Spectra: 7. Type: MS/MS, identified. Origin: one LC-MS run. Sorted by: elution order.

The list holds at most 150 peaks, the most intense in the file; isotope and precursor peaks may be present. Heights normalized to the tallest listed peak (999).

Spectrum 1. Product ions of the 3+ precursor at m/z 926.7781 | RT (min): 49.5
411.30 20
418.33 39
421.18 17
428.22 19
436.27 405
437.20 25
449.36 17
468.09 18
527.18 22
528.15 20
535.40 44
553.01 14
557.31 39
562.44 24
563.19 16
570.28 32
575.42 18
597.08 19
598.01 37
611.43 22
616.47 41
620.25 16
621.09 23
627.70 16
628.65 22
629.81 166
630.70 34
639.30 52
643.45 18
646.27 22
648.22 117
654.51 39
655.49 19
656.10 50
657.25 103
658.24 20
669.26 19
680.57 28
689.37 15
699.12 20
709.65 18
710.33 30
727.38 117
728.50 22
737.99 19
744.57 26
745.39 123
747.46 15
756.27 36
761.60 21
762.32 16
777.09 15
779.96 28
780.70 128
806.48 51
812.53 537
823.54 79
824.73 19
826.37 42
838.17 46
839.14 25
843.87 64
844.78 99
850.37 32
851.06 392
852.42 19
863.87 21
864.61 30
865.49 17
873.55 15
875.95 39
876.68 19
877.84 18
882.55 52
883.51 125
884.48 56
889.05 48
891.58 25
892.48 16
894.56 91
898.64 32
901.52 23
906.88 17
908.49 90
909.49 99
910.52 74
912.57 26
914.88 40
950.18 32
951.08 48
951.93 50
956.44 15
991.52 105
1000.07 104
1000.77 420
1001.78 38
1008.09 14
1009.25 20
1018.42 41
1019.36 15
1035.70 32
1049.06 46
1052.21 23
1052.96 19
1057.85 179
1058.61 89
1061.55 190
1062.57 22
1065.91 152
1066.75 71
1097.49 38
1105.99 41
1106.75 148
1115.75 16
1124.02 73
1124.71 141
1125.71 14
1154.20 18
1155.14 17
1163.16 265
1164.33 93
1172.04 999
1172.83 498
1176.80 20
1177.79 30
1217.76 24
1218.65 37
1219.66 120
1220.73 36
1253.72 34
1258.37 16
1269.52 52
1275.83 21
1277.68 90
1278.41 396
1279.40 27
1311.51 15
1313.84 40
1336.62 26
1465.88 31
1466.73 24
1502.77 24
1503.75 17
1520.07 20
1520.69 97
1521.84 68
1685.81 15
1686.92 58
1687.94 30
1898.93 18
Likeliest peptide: IDDPTDSK(+6)PEDWDK(+6)PEHIPDPDAK(+6), probability 0.99
Precursor error: -1.5 ppm
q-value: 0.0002
Taxon: Mus musculus
Peak identities:
  418.33 y4-H2O
  436.27 y4
  437.20 y4 isotope
  629.81 y11 2+
  639.30 b6-H2O
  648.22 y6
  657.25 b6
  658.24 b6 isotope
  780.70 y13 2+
  812.53 y21 3+
  838.17 y14 2+
  851.06 y22 3+
  898.64 y8
  951.08 y16 2+
  1000.77 b17-H2O 2+
  1057.85 b18-NH3 2+
  1061.55 y18 2+
  1065.91 b18 2+
  1124.71 y10
  1125.71 y10 isotope
  1163.16 b20-H2O 2+
  1172.04 b20 2+
  1219.66 b11
  1275.83 y22 2+
  1278.41 b22 2+
  1313.84 b23 2+
  1520.69 b13
  1521.84 b13 isotope

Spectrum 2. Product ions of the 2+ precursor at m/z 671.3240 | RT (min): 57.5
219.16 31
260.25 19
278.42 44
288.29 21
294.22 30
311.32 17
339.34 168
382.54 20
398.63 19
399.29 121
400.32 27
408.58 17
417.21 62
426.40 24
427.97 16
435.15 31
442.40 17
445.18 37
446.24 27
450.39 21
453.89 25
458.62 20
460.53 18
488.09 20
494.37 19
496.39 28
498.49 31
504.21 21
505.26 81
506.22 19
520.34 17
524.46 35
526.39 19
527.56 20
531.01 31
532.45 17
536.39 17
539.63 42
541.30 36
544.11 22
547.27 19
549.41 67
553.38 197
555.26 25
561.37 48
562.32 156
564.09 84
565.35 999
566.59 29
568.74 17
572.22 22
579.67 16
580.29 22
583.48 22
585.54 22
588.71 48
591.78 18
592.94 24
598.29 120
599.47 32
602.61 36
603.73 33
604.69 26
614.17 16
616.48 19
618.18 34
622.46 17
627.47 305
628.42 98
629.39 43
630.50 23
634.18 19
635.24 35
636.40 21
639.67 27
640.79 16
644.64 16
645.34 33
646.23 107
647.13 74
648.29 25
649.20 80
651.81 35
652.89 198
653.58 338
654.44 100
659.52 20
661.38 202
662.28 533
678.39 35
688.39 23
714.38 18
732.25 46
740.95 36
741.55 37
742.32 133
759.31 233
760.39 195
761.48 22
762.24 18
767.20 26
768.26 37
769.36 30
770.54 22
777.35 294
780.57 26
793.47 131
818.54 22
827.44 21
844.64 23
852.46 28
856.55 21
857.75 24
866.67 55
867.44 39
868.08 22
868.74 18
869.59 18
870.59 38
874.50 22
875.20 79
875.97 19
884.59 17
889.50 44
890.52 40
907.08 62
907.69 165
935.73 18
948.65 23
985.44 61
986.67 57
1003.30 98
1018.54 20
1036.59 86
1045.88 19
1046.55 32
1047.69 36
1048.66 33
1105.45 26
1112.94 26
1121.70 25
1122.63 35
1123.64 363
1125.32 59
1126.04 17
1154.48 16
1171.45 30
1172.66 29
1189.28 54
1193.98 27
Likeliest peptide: FASENDLPEWK(+6), probability 0.99
Precursor error: -0.7 ppm
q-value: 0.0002
Peak identities:
  219.16 b2
  288.29 b3-H2O
  339.34 y2
  417.21 b4-H2O
  435.15 b4
  553.38 y9-H2O 2+
  562.32 y9 2+
  565.35 y4
  646.23 b6-H2O
  661.38 y5-NH3
  662.28 prec-H2O 2+
  678.39 y5
  759.31 b7-H2O
  777.35 b7
  793.47 y6
  874.50 b8
  889.50 y7-H2O
  907.69 y7
  985.44 b9-H2O
  1036.59 y8
  1123.64 y9

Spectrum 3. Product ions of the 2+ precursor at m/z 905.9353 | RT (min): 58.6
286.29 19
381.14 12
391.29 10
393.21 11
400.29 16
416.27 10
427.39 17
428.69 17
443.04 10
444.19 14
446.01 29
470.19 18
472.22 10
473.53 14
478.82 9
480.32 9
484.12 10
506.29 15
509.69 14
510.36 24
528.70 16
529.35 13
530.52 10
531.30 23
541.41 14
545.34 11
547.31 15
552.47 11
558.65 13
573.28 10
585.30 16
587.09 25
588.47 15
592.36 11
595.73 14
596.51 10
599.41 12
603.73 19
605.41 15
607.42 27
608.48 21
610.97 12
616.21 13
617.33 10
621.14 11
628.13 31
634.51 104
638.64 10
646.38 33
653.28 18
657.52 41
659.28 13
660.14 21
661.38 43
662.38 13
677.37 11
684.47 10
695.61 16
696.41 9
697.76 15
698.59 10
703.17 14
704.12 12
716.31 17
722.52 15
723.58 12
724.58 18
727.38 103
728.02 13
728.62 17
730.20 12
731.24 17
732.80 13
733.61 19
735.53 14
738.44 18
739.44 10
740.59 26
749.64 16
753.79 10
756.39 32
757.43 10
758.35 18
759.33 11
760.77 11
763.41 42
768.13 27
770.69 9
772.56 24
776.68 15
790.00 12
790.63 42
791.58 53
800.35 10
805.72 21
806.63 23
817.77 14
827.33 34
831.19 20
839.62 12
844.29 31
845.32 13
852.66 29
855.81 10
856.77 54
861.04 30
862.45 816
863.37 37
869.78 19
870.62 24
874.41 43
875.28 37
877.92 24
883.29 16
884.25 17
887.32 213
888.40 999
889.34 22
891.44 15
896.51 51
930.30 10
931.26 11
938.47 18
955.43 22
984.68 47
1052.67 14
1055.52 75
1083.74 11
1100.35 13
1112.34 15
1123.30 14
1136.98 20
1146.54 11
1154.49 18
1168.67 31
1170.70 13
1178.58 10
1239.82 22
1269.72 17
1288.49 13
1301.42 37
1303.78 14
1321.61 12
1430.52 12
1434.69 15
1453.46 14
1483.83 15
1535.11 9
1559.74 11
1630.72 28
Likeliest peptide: AQQEDALAQQAFEEAR(+6), probability 0.90
Precursor error: -1.6 ppm
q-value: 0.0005
Taxon: Mus musculus
Peak identities:
  510.36 y4
  657.52 y5
  756.39 b7
  757.43 b7 isotope
  806.63 y14 2+
  827.33 b8
  870.62 y15 2+
  955.43 b9
  984.68 y8
  1168.67 y10
  1239.82 y11
  1630.72 b15

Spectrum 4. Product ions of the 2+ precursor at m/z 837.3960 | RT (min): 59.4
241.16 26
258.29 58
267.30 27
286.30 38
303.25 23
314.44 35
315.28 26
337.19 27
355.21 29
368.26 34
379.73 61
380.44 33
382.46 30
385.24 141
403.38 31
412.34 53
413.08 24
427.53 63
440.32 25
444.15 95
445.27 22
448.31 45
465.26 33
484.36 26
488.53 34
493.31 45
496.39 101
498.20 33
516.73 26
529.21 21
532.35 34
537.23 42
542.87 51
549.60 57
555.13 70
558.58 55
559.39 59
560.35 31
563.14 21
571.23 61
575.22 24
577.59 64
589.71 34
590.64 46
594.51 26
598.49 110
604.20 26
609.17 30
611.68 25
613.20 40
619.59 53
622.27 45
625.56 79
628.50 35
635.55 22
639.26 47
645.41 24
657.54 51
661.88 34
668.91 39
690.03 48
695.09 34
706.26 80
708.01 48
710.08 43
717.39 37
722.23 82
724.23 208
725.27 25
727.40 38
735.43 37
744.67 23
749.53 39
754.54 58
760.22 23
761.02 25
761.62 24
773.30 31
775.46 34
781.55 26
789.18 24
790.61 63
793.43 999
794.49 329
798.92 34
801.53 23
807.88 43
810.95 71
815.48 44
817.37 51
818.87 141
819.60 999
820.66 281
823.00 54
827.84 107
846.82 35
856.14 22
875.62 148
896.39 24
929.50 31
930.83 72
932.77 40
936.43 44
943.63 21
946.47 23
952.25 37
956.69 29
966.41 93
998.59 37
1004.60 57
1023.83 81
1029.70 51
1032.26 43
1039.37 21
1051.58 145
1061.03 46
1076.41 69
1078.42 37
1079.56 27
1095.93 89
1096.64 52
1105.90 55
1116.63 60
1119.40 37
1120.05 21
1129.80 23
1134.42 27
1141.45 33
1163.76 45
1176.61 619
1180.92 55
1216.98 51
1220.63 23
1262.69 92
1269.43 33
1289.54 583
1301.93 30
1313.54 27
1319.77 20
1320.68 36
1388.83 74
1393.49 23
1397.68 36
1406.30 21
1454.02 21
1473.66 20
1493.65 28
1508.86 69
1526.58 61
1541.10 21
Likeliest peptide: WVVIGDENYGEGSSR(+6), probability 0.99
Precursor error: -0.8 ppm
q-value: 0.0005
Taxon: Mus musculus
Peak identities:
  258.29 a2
  286.30 b2
  355.21 y3
  385.24 b3
  412.34 y4
  598.49 y6
  781.55 b7-H2O
  875.62 y8
  1004.60 y9
  1116.63 b10-NH3
  1176.61 y11
  1262.69 b11
  1289.54 y12
  1319.77 b12

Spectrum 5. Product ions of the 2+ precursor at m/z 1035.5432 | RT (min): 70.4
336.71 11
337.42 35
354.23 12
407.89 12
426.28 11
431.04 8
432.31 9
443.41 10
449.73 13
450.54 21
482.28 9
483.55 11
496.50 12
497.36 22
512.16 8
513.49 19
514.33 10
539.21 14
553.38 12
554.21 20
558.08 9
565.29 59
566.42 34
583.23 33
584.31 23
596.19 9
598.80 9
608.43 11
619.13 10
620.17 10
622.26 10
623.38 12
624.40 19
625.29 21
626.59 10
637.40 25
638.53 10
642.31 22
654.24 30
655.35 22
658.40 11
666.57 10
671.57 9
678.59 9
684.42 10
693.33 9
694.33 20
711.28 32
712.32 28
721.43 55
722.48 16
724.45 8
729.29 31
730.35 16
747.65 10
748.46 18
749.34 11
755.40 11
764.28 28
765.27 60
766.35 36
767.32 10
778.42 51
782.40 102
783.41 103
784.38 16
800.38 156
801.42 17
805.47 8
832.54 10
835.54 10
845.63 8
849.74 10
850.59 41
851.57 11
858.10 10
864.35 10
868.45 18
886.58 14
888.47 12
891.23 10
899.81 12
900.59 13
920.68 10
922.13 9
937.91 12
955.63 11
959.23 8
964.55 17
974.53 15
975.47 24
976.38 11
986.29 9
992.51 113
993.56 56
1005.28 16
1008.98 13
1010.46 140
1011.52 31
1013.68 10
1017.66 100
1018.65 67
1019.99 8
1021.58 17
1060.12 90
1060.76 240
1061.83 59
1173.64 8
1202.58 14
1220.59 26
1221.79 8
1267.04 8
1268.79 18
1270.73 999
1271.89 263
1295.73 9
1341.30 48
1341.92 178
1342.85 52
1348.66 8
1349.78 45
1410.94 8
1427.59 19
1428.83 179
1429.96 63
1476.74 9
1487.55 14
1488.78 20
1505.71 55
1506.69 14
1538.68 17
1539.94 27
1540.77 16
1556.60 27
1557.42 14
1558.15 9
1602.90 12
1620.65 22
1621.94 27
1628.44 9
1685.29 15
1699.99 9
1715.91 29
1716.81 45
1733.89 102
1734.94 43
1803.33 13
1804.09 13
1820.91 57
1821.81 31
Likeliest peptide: AAENGAQSAPLPLEGVDISPK(+6), probability 0.99
Precursor error: -0.9 ppm
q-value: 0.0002
Taxon: Mus musculus
Peak identities:
  337.42 y3
  565.29 y5
  625.29 b7-NH3
  642.31 b7
  711.28 b8-H2O
  721.43 y7
  722.48 y7 isotope
  729.29 b8
  730.35 b8 isotope
  782.40 b9-H2O
  783.41 b9-NH3
  784.38 b9-NH3 isotope
  800.38 b9
  801.42 b9 isotope
  850.59 y8
  851.57 y8 isotope
  992.51 b11-H2O
  1010.46 b11
  1011.52 b11 isotope
  1060.76 y10
  1061.83 y10 isotope
  1220.59 b13
  1270.73 y12
  1271.89 y12 isotope
  1341.92 y13
  1342.85 y13 isotope
  1349.78 b14
  1428.83 y14
  1429.96 y14 isotope
  1488.78 b16-NH3
  1505.71 b16
  1506.69 b16 isotope
  1620.65 b17
  1715.91 b18-H2O
  1716.81 b18-NH3
  1733.89 b18
  1734.94 b18 isotope
  1820.91 b19
  1821.81 b19 isotope

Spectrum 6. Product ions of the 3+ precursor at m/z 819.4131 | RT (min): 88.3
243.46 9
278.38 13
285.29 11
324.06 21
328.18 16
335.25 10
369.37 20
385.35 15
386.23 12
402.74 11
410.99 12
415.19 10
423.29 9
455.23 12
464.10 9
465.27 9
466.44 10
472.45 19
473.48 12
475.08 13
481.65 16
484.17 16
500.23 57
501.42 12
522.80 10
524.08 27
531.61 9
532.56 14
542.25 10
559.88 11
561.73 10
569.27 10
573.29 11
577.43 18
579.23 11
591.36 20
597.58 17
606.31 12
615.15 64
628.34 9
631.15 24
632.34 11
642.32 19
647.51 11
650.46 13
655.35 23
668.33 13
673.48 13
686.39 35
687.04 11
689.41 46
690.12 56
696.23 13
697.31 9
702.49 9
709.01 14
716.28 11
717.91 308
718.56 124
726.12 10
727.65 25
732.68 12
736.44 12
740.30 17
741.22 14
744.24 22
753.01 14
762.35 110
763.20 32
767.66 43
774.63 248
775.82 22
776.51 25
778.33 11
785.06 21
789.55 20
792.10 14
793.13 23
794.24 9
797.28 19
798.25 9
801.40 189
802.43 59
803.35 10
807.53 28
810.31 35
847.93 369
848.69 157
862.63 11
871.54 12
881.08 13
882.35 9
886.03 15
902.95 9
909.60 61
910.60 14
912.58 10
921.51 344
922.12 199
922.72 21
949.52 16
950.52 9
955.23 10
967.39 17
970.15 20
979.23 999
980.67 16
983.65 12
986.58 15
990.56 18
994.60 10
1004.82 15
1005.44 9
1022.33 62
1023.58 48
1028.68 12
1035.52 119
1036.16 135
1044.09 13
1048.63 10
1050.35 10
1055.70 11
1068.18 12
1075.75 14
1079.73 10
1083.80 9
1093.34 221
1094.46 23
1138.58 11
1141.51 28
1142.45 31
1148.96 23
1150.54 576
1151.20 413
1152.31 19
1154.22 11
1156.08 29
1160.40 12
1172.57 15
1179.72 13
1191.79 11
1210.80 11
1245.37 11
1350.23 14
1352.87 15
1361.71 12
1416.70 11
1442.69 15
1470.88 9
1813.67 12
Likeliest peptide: GVDDLDFFIGDEAIEK(+6)PTYATK(+6), probability 0.99
Precursor error: -0.9 ppm
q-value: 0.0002
Taxon: Mus musculus
Peak identities:
  500.23 b5
  501.42 b5 isotope
  615.15 b6
  686.39 y6
  717.91 y13 2+
  744.24 b7-H2O
  762.35 b7
  763.20 b7 isotope
  767.66 y20 3+
  774.63 y14 2+
  847.93 y15 2+
  909.60 b8
  910.60 b8 isotope
  921.51 y16 2+
  979.23 y17 2+
  1022.33 b9
  1035.52 y18 2+
  1093.34 y19 2+ or b20-H2O 2+
  1141.51 y20-H2O 2+
  1150.54 y20 2+

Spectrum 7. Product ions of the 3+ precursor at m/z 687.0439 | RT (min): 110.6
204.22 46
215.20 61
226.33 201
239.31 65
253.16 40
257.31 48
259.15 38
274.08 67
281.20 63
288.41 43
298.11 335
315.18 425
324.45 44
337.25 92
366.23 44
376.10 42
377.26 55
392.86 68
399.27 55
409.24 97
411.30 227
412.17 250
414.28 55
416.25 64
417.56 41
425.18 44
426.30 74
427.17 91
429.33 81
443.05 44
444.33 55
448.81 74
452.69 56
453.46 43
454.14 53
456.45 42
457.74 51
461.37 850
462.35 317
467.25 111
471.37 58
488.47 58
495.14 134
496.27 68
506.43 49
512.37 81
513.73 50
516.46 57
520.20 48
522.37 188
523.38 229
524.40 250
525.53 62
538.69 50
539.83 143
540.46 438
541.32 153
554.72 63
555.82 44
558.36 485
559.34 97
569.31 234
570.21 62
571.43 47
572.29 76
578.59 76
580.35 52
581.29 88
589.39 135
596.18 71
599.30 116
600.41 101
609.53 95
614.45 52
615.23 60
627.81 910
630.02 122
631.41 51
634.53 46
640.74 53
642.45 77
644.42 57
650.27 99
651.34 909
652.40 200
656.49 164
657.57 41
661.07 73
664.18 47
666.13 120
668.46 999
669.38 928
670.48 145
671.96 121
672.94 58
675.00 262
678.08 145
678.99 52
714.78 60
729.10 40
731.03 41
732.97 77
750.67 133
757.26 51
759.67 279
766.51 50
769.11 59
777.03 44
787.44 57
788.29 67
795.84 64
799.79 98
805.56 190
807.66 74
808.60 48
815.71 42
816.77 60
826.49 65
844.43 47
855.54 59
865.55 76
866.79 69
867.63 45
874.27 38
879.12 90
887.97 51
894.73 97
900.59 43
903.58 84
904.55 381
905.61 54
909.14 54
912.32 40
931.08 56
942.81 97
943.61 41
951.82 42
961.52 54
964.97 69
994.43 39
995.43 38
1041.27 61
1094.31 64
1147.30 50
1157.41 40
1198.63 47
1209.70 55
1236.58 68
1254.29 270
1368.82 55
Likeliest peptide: EIADLGEALATAVIPQWQK(+6), probability 0.99
Precursor error: +0.3 ppm
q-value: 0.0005
Taxon: Mus musculus
Peak identities:
  281.20 y2
  298.11 y4 2+
  411.30 b4-H2O
  429.33 b4
  467.25 y3
  524.40 b5-H2O
  525.53 b5-H2O isotope
  569.31 b12-H2O 2+
  581.29 b6-H2O
  599.30 b6
  627.81 b13 2+
  750.67 y14-H2O 2+
  759.67 y14 2+
  805.56 y6
  904.55 y7
  905.61 y7 isotope

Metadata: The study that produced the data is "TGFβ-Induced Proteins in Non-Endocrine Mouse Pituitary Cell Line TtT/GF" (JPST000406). The sample comes from Mus musculus. Recorded for this sample: strain: TtT/GF; material: cultured cells; silac mix: vehicle (light) and TGFβ (heavy); fraction: fraction 2. Protein cleavage by trypsin. Data acquired on LTQ Orbitrap. MS2 resolution: low (0.5 m/z tolerance).